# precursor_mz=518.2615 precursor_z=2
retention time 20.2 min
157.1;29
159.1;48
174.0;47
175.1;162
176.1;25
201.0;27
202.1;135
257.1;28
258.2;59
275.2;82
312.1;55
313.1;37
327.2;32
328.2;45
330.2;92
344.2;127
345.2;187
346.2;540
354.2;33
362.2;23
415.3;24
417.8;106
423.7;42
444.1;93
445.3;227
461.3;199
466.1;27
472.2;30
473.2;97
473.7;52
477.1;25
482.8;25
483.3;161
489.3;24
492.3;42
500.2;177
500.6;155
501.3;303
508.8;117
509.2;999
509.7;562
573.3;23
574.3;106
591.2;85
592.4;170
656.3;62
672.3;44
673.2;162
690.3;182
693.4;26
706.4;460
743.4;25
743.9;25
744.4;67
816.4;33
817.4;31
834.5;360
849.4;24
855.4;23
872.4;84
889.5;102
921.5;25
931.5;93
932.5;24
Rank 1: NSQNFVAQK (prob. 99%)
Chemical formula: C44H70N14O15; Cleavages seen: 8 of 8; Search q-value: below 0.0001; From protein: Methyltransferase type 11 domain-containing protein (AB1Y20_001905, A0AB34J6E6); Protein's organism: Prymnesium parvum; Neutral mass: 1034.508 Da; Order not fixed by the main ion series: none
Ion assignments:
b2 202.1
y2-H2O 257.1
y2-NH3 258.2
y2 275.2
b3-H2O 312.1
y3-H2O 328.2
b3 330.2
y3 346.2
y7^2 417.8
b4 444.1
y4 445.3
y8^2 461.3
precursor-H2O^2 509.2
b5-H2O 573.3
b5-NH3 574.3
b5 591.2
y5 592.4
b6-H2O 672.3
b6-NH3 673.2
b6 690.3
y6 706.4
b7-H2O 743.4
b7-NH3 744.4
y7-H2O 816.4
y7 834.5
b8-NH3 872.4
b8 889.5
y8 921.5

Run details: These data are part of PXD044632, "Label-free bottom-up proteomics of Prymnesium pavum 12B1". Sample from Prymnesium parvum. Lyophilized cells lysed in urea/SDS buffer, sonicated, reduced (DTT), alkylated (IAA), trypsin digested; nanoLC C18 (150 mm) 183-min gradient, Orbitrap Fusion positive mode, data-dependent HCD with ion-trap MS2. Sample conditions: strain: 12B1; material: lyophilized cell pellet; extract: tryptic peptides (urea/SDS lysate). Proteins were cut into peptides with trypsin. Mass spectrometer Orbitrap Fusion, fragmentation CID. Expect fragment mass errors of up to 0.5 m/z.